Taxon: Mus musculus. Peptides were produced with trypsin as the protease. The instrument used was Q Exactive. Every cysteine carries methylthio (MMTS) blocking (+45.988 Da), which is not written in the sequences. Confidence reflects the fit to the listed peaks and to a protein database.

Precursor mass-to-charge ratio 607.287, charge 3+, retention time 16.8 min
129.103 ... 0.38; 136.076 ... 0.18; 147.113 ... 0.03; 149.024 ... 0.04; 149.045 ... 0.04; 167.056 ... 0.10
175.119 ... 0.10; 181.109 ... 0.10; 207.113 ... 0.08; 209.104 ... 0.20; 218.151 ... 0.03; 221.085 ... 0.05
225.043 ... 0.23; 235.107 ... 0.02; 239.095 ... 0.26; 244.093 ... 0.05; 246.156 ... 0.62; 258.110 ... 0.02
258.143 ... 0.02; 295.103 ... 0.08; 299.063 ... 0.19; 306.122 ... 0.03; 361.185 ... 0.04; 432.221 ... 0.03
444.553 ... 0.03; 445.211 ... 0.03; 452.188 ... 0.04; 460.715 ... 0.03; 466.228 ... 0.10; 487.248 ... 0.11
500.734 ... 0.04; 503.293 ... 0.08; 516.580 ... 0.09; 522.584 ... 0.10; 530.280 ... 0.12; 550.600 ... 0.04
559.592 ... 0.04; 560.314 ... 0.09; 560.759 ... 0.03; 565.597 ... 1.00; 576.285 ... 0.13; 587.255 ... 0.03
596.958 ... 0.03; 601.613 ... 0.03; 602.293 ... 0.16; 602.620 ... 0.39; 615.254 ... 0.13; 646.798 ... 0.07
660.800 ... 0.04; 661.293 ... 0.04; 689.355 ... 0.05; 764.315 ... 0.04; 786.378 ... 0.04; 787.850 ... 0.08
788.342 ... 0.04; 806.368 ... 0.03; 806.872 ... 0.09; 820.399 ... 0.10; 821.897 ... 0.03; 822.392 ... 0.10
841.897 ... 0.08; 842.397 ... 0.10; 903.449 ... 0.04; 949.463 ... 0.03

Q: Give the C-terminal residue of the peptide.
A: That is arginine (R).

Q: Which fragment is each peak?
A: 136.076 is immonium Y, 175.119 is y1, 181.109 is a2, 209.104 is b2, 246.156 is y2, 258.110 is int. AN[+0.9840]A, 306.122 is b3-H2O, 361.185 is y3, 432.221 is y4, 452.188 is b4, 500.734 is b8++, 560.314 is y5, 587.255 is a5, 601.613 is parent-NH3+++, 615.254 is b5, 689.355 is y6, 787.850 is b13++, 806.368 is y13++, 820.399 is y7, 841.897 is y14++, 842.397 is y14++ M+1

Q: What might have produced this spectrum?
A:
1. HADQYKEQMEKAN[+0.9840]AR (0.99)